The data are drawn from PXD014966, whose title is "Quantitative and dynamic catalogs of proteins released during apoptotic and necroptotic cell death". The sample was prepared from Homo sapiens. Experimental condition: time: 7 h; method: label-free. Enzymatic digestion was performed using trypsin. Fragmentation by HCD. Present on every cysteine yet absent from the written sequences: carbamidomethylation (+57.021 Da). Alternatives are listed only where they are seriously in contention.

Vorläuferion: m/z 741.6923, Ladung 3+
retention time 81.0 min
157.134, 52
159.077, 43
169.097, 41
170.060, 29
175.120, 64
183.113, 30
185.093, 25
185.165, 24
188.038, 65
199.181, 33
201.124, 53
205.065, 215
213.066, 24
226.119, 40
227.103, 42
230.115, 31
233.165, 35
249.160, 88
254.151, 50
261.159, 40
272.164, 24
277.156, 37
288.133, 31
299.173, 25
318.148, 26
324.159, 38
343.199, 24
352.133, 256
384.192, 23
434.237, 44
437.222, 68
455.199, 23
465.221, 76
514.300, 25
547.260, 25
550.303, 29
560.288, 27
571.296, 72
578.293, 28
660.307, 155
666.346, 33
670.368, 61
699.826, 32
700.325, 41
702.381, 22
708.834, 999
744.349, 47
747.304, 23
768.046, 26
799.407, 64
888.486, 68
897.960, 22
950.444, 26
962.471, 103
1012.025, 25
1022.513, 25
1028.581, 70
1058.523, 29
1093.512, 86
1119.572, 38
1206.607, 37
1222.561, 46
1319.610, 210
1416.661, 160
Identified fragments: 175.12 = y1 | 434.24 = y4 | 571.30 = y5 | 670.37 = y6 | 799.41 = y7 | 962.47 = y8 | 1093.51 = y9 | 547.26 = y9 2+ | 1222.56 = y10 | 1319.61 = y11 | 660.31 = y11 2+ | 1416.66 = y12 | 708.83 = y12 2+ | 744.35 = y13 2+ | 205.07 = b2 | 352.13 = b3 | 465.22 = b4 | 699.83 = y12-H2O 2+ | 700.33 = y12-NH3 2+ | 288.13 = b3-CH4SO | 514.30 = b5-CH4SO | 560.29 = b5-H2O | 437.22 = a4 | 159.08 = SA internal | 169.10 = AP internal | 183.11 = IS-H2O internal | 201.12 = IS internal | 227.10 = PE internal | 230.12 = SAA internal | 233.17 = FL-CO internal | 254.15 = ISA-H2O internal | 261.16 = FL internal | 272.16 = ISA internal | 324.16 = PPE internal | 343.20 = ISAA internal | 455.20 = PPEM internal | 747.30 = PPEMYE internal
Hits:
  GM[Oxidation]FLISAAPPEMYEVHTASR	0.99
Modified residues: oxidation on M2
Calculated monoisotopic mass: 2222.0500 Da
Matched intensity: 78%
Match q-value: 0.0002
Species: Homo sapiens
Residues the ladder does not order: G1-M2, I5-A7, T17-S19